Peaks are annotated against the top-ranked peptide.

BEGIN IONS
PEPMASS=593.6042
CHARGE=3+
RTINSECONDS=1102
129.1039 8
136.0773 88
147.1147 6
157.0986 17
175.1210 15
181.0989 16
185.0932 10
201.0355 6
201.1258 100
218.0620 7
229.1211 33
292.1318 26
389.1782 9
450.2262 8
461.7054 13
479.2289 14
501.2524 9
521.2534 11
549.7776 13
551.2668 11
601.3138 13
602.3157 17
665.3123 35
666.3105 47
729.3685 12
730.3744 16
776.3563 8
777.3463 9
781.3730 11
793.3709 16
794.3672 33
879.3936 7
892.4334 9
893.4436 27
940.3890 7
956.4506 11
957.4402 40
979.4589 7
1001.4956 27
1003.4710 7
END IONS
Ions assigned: none made
Candidates: no reliable match
Neutral mass: 1777.791 Da

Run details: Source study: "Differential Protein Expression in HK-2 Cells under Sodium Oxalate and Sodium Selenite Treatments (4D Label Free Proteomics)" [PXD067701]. The sample material stems from Homo sapiens. Conditions of this sample: strain: HK-2; material: cells; treatment: sodium oxalate. The protease used was trypsin. Instrument: Q Exactive (fragmentation by HCD).